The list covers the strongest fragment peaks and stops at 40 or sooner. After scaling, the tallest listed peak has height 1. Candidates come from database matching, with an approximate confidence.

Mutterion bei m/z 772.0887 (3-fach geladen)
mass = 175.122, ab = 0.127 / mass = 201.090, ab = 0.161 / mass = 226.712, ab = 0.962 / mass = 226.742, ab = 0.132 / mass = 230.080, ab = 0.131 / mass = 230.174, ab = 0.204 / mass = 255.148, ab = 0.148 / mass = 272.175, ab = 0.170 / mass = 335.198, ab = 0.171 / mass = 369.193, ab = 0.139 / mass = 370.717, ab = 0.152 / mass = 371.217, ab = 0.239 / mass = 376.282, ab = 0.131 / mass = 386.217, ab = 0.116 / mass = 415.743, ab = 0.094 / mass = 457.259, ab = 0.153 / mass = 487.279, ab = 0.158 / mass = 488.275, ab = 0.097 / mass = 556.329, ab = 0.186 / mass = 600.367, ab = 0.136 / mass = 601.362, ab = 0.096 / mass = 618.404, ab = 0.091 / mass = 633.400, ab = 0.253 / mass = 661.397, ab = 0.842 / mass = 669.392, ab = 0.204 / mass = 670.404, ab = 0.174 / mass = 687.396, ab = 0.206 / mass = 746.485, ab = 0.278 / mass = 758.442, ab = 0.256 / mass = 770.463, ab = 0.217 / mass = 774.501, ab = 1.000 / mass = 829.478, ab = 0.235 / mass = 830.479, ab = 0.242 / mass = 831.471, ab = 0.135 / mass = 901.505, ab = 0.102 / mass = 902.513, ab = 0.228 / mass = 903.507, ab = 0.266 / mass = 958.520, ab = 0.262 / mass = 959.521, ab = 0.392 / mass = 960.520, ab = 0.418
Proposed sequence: (tmt)-AGELSAAEIDNLMTIVANPR
Confidence: 99%
Modified residues: a TMT 6/10/11-plex tag on the N-terminus | Elemental formula: C96[13C]4H169N26[15N]O33S | Calculated mass: 2313.2201 Da | Share of listed intensity explained: 35% | Measured neutral mass: 2313.244 Da | Residues whose order the peaks leave open: A1-E3, I9-L12, T14-I15
Fragment annotation: [(175.122, "y1"), (230.174, "tag ion"), (255.148, "y2-NH3"), (272.175, "y2"), (369.193, "y3-NH3"), (386.217, "y3"), (457.259, "y4"), (487.279, "b3"), (488.275, "b3 iso1"), (556.329, "y5"), (600.367, "b4"), (601.362, "b4 iso1"), (687.396, "b5"), (758.442, "b6"), (770.463, "y7"), (829.478, "b7"), (830.479, "b7 iso1"), (831.471, "b7 iso2"), (901.505, "y8"), (958.520, "b8")]

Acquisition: Species sampled: Arabidopsis thaliana. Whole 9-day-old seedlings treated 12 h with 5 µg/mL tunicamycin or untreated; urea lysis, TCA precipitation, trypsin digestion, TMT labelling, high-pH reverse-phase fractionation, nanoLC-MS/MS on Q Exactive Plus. Recorded for this sample: material: whole seedlings. The digestion used trypsin. Fragmentation: HCD.